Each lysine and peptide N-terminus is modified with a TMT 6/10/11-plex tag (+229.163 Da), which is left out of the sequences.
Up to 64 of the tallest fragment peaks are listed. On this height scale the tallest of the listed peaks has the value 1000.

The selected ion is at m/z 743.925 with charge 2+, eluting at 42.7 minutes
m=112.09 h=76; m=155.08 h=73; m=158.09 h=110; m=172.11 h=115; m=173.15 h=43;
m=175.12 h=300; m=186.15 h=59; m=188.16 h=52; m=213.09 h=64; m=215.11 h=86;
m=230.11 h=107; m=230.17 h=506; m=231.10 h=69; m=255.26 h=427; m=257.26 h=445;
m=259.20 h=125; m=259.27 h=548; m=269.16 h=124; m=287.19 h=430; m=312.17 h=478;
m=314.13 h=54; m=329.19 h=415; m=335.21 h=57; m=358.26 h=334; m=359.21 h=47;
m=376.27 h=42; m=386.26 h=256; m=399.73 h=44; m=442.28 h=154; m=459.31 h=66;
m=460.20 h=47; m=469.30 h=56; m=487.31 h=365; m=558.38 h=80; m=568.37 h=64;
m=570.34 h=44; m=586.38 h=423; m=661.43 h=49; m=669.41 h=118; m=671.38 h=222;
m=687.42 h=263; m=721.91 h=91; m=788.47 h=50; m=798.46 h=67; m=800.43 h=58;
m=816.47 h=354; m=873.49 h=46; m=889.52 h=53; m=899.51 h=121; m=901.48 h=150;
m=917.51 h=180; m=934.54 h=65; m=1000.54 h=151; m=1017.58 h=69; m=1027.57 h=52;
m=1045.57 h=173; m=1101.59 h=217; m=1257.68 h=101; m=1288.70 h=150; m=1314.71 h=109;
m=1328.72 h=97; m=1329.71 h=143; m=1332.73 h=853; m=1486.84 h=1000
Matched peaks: 175.12 y_1 +R | 329.19 y_3 +PG | 442.28 y_4 +L | 570.34 y_5 +Q | 671.38 y_6 +T | 800.43 y_7 +E | 901.48 y_8 +T | 1000.54 y_9 +V | 1101.59 y_10 +T | 287.19 b_1 +G | 386.26 b_2 +V | 487.31 b_3 +T | 586.38 b_4 +V | 687.42 b_5 +T | 816.47 b_6 +E | 917.51 b_7 +T | 1045.57 b_8 +Q | 158.09 y_1-NH3 | 215.11 y_2-NH3 | 312.17 y_3-NH3 | 469.30 b_3-H2O | 568.37 b_4-H2O | 669.41 b_5-H2O | 798.46 b_6-H2O | 899.51 b_7-H2O | 1027.57 b_8-H2O | 259.20 a_1 | 358.26 a_2 | 459.31 a_3 | 558.38 a_4 | 788.47 a_6 | 889.52 a_7 | 1017.58 a_8 | 1486.84 prec | 155.08 int. PG | 213.09 int. TE-H2O | 230.11 int. TQ | 231.10 int. TE | 460.20 int. TETQ | 112.09 immonium R-NH3 | 230.17 intact tag
Plausible peptides:
* GVTVTETQLPGR, probability 99%
Calculated monoisotopic mass: 1485.8354 Da
Explained intensity: 68%
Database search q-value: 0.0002
Source protein: SMP domain-containing protein (KIW84_065611, A0A9D4WDI4)
Protein positions: 86-97
Protein's organism: Pisum sativum
Observed mass: 1485.835 Da
Order not fixed by the main ion series: P10-G11

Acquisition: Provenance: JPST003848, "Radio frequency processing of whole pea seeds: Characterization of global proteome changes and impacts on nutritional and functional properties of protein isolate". Sampled organism(s): Lathyrus oleraceus subsp. oleraceus. Conditions of this sample: material: seed protein isolate. Protein cleavage by trypsin. Tandem mass spectra were obtained on Q Exactive.